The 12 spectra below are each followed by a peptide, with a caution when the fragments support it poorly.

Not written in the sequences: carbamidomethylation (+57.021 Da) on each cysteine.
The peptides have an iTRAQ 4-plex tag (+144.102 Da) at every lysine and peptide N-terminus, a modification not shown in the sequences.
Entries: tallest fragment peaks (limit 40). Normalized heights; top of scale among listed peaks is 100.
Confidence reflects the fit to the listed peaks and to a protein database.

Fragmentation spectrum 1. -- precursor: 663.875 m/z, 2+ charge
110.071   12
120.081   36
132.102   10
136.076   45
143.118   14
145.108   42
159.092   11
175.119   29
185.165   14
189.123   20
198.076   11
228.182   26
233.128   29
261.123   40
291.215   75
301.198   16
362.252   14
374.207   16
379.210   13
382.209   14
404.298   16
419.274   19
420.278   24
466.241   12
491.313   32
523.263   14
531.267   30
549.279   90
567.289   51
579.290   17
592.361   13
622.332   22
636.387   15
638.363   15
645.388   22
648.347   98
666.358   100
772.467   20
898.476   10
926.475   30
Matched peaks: {"132.102": "y1 +I", "189.123": "y2 +G", "379.210": "b2 +SF", "466.241": "b3 +S", "567.289": "b4 +T", "666.358": "b5 +V", "926.475": "b7 +PY", "549.279": "b4-H2O", "648.347": "b5-H2O", "638.363": "a5", "898.476": "a7", "233.128": "internal-PY-CO", "261.123": "internal-PY", "374.207": "internal-PYI", "120.081": "F immonium", "136.076": "Y immonium", "145.108": "intact tag"}
Proposed sequence: SFSTVPYIVGI (prob. 99%)
Elemental formula: C61[13C]3H99N12[15N]O17
Calculated mass: 1325.7353 Da
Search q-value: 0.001
Protein: Carboxylesterase 1D (Ces1d, Q8VCT4)
Taxon: Mus musculus
Precursor neutral mass: 1325.735 Da

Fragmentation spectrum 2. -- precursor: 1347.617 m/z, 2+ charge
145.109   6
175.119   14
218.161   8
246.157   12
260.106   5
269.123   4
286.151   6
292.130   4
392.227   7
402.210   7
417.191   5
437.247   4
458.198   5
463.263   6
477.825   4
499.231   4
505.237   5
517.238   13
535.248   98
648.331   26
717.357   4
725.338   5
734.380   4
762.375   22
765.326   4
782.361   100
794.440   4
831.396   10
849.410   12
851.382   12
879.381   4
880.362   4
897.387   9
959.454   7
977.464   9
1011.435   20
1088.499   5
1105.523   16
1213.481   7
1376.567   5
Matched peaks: {"175.119": "y1 +R", "725.338": "y5", "782.361": "y6 +G", "897.387": "y7 +N(deam)", "1011.435": "y8 +N", "1213.481": "y10 +SD", "246.157": "b1 +T", "535.248": "b4 +SSD", "648.331": "b5 +L", "762.375": "b6 +N", "849.410": "b7 +S", "977.464": "b8 +Q", "1105.523": "b9 +Q", "286.151": "y2-NH3", "417.191": "y3-NH3", "880.362": "y7-NH3", "402.210": "b3-H2O", "517.238": "b4-H2O", "831.396": "b7-H2O", "959.454": "b8-H2O", "1088.499": "b9-NH3", "218.161": "a1", "392.227": "a3", "734.380": "a6", "260.106": "internal-QM", "292.130": "internal-YQ", "458.198": "internal-NSQQ", "145.109": "intact tag"}
Proposed sequence: TSSDLNSQQVLYSDNN(deam)GYQMQR as its M+1 isotope (prob. 90%)
Elemental formula: C108[13C]3H173N32[15N]O43S
Calculated mass: 2692.2157 Da
Protein: Epididymis-specific alpha-mannosidase (Man2b2, O54782)
Taxon: Mus musculus
Precursor neutral mass: 2693.219 Da (M+1 peak)

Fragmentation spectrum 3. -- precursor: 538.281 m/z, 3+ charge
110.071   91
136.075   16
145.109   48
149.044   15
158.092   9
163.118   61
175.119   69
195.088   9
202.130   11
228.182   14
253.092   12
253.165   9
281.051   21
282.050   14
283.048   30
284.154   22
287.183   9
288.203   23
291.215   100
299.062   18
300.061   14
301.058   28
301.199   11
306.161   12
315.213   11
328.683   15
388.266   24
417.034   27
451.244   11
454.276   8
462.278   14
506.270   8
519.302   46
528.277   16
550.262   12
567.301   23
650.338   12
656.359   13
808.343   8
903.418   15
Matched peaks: {"291.215": "y1 +K", "462.278": "y3 +GN", "519.302": "y4 +G", "656.359": "y5 +H", "328.683": "y5++", "202.130": "b1 +G", "315.213": "b2 +I", "567.301": "b4 +HD", "284.154": "b4++", "650.338": "b5-CH4SO", "110.071": "H immonium", "145.109": "intact tag"}
Proposed sequence: GIHDM(ox)LEHGGNK as its M+1 isotope (prob. 90%)
Elemental formula: C62[13C]6H110N20[15N]2O21S
Calculated mass: 1610.8079 Da
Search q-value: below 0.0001
Protein: Parkin coregulated gene protein homolog (Pacrg, Q9DAK2)
Taxon: Mus musculus
Precursor neutral mass: 1611.821 Da (M+1 peak)

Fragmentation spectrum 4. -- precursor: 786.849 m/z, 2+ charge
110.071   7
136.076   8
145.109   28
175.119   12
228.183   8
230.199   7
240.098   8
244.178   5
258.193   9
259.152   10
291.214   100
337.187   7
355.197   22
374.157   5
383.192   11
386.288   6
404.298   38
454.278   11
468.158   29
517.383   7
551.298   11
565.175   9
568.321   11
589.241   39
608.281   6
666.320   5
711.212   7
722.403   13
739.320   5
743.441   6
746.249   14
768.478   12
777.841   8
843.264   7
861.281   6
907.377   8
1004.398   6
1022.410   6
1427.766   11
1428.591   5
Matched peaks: {"291.214": "y1 +K", "454.278": "y2 +Y", "568.321": "y3 +N", "259.152": "b1 +N", "608.281": "b4 +YEG", "739.320": "b5 +M", "551.298": "y3-NH3", "777.841": "parent-H2O++", "136.076": "Y immonium", "145.109": "intact tag"}
Proposed sequence: NYEGMIDNYK, carrying a calcium ion in place of two protons (+37.947 Da) at an undetermined site (prob. 90%)
Protein: Outer dense fiber protein 2 (Odf2, A3KGV1)
Taxon: Mus musculus
Precursor neutral mass: 1571.683 Da

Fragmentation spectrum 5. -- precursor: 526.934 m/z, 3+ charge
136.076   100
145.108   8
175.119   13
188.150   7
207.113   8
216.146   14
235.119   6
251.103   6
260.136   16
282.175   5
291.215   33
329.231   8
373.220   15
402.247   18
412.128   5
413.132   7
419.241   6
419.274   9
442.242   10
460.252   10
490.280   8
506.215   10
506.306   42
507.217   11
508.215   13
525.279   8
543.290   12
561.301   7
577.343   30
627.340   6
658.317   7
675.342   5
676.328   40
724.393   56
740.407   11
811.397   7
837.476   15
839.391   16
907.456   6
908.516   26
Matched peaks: {"291.215": "y1 +K", "419.274": "y2 +Q", "506.306": "y3 +S", "577.343": "y4 +A", "740.407": "y5 +Y", "260.136": "b1 +D", "373.220": "b2 +I", "460.252": "b3 +S", "561.301": "b4 +T", "676.328": "b5 +N(deam)", "839.391": "b6 +Y", "402.247": "y2-NH3", "442.242": "b3-H2O", "543.290": "b4-H2O", "658.317": "b5-H2O", "811.397": "a6", "136.076": "Y immonium", "145.108": "intact tag"}
Proposed sequence: DISTN(deam)YYASQK (prob. 99%)
Elemental formula: C64[13C]6H107N15[15N]2O24
Calculated mass: 1577.7817 Da
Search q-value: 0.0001
Protein: Endoplasmin (Hsp90b1, P08113)
Taxon: Mus musculus
Precursor neutral mass: 1577.780 Da

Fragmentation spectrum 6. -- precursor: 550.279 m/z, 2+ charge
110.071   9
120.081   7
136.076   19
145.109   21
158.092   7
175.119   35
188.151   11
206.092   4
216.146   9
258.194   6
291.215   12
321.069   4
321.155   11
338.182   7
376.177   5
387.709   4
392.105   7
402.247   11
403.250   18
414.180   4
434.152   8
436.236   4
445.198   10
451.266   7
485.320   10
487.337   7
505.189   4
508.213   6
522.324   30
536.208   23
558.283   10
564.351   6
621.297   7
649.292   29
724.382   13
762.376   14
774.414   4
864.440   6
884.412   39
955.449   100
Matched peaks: {"175.119": "y1 +R", "338.182": "y2 +Y", "451.266": "y3 +L", "564.351": "y4 +L", "724.382": "y5 +C", "884.412": "y6 +C", "216.146": "b1 +A", "376.177": "b2 +C", "536.208": "b3 +C", "649.292": "b4 +L", "762.376": "b5 +L", "158.092": "y1-NH3", "321.155": "y2-NH3", "188.151": "a1", "508.213": "a3", "621.297": "a4", "321.069": "internal-CC", "434.152": "internal-CCL", "136.076": "Y immonium", "145.109": "intact tag"}
Proposed sequence: ACCLLYR (prob. 99%)
Elemental formula: C44[13C]3H78N13[15N]O12S2
Calculated mass: 1098.5436 Da
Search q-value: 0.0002
Precursor neutral mass: 1098.543 Da

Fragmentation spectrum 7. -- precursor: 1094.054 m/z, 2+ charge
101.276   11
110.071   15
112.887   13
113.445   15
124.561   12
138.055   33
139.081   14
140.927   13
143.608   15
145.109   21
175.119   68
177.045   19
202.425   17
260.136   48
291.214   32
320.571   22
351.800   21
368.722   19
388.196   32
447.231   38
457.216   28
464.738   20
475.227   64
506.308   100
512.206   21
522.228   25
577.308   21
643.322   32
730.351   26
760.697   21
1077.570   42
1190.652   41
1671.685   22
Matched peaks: {"175.119": "y1 +R", "506.308": "y4 +FAL", "1077.570": "y10", "1190.652": "y11 +I", "260.136": "b1 +D", "388.196": "b2 +Q", "475.227": "b3 +S", "643.322": "b5 +PA", "730.351": "b6 +S", "457.216": "b3-H2O", "447.231": "a3", "522.228": "internal-PASHE", "110.071": "H immonium", "145.109": "intact tag"}
Proposed sequence: DQSPASHEIATNLGDFALR as its M+1 isotope (prob. 50%); alternatively DQSPASHEIATNLGDFAIR as its M+1 isotope (prob. 50%)
Mass alone cannot separate the I and L versions.
Precursor neutral mass: 2186.093 Da (M+1 peak)

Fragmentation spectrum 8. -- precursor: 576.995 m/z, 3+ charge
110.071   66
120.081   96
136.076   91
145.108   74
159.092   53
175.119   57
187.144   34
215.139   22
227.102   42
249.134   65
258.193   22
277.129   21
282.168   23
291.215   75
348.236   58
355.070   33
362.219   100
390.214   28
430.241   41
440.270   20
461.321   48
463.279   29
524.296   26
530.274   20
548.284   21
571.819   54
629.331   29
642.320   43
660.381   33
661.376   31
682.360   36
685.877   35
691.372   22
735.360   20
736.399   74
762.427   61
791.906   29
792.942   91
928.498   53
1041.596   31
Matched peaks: none
Proposed sequence: unassigned
Precursor neutral mass: 1727.963 Da

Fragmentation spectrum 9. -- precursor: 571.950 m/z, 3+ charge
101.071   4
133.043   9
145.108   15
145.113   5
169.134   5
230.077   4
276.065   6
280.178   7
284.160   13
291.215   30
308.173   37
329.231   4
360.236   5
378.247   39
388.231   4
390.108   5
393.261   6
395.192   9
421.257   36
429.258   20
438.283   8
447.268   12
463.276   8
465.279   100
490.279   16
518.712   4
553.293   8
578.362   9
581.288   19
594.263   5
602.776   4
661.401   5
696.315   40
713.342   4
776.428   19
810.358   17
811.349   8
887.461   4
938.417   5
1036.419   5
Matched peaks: {"291.215": "y1 +K", "378.247": "y2 +S", "465.279": "y3 +S", "578.362": "y4 +I", "661.401": "y5 +T(-h2o)", "776.428": "y6 +D", "308.173": "b1 +Y", "421.257": "b2 +I", "581.288": "b3 +C", "696.315": "b4 +D", "810.358": "b5 +N", "938.417": "b6 +Q", "360.236": "y2-H2O", "447.268": "y3-H2O", "887.461": "y7-NH3", "1036.419": "b7-NH3", "280.178": "a1", "393.261": "a2", "553.293": "a3", "230.077": "internal-DN", "276.065": "internal-CD", "284.160": "internal-T(-h2o)IS", "390.108": "internal-CDN", "101.071": "Q immonium", "133.043": "C(cam) immonium", "145.108": "intact tag"}
Proposed sequence: YICDNQDT(-h2o)ISSK (prob. 80%); alternatively YICDNQD(-h2o)TISSK (prob. 5%)
Same sequence; the site is what is uncertain.
Protein: Albumin (ALB, P02769)
Taxon: Bos taurus
Precursor neutral mass: 1712.828 Da

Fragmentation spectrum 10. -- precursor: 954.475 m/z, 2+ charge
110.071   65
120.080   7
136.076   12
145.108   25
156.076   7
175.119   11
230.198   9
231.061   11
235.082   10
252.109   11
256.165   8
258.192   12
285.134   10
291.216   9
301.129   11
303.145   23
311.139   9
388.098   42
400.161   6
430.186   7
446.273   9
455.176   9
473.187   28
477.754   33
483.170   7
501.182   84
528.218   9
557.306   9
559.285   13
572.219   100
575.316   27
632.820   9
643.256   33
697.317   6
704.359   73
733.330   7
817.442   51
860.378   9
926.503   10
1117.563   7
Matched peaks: {"303.145": "y2 +HF", "258.192": "b1 +I", "446.273": "b3 +TS", "575.316": "b4 +E", "704.359": "b5 +E", "817.442": "b6 +L", "477.754": "b7++ +H", "1117.563": "b8 +Y", "559.285": "b8++", "632.820": "b9++ +F", "285.134": "y2-H2O", "400.161": "y3-NH3", "528.218": "y4-NH3", "557.306": "b4-H2O", "230.198": "a1", "252.109": "internal-NH", "301.129": "internal-HY", "311.139": "internal-YF", "110.071": "H immonium", "120.080": "F immonium", "136.076": "Y immonium", "145.108": "intact tag"}
Proposed sequence: ITSEELHYFVQNHF (prob. 99%)
Elemental formula: C86[13C]3H126N21[15N]O25
Calculated mass: 1906.9335 Da
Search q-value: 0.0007
Protein: Cytochrome b-c1 complex subunit 2, mitochondrial (Uqcrc2, Q9DB77)
Taxon: Mus musculus
Precursor neutral mass: 1906.935 Da

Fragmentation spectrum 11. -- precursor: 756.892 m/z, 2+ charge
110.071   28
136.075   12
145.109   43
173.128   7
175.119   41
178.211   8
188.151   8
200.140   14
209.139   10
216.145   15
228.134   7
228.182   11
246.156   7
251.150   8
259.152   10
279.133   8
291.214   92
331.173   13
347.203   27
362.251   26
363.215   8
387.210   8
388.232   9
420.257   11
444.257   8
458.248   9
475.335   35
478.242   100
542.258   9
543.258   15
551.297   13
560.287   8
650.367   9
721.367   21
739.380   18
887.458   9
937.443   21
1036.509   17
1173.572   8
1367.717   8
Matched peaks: {"291.214": "y1 +K", "420.257": "y2 +E", "551.297": "y3 +M", "650.367": "y4 +V", "259.152": "b1 +N", "387.210": "b2 +Q", "458.248": "b3 +A", "145.109": "intact tag"}
Proposed sequence: NQAFEQVMEK as its M+1 isotope (prob. 99%)
Elemental formula: C60[13C]6H106N16[15N]2O20S
Calculated mass: 1510.7693 Da
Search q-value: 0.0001
Protein: Dynein axonemal intermediate chain 7 (Dnai7, Q6TDU8)
Taxon: Mus musculus
Precursor neutral mass: 1511.769 Da (M+1 peak)

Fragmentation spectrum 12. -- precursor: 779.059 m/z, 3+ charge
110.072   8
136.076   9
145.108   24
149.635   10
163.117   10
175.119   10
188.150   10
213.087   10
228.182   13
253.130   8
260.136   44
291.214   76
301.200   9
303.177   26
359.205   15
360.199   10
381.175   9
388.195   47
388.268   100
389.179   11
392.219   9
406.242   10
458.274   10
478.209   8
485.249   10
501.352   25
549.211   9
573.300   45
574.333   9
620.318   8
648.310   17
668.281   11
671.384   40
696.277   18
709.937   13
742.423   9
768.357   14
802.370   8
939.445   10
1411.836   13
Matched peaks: {"291.214": "y1 +K", "388.268": "y2 +P", "501.352": "y3 +L", "260.136": "b1 +N(deam)", "389.179": "b2 +E", "549.211": "b3 +C", "696.277": "b4 +F", "768.357": "b10++", "392.219": "y6-NH3++", "668.281": "a4", "213.087": "internal-PD", "485.249": "internal-FLSH", "110.072": "H immonium", "145.108": "intact tag"}
Proposed sequence: N(deam)ECFLSHKDDSPDLPK (prob. 99%)
Elemental formula: C93[13C]9H159N24[15N]3O33S
Calculated mass: 2334.1527 Da
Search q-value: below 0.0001
Protein: Albumin (ALB, P02769)
Taxon: Bos taurus
Precursor neutral mass: 2334.155 Da

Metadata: Species: Mus musculus. Experimental condition: material: sperm; itraq mix: Cmtm4 knockout and wild type. Protease: trypsin. MS used: Q Exactive.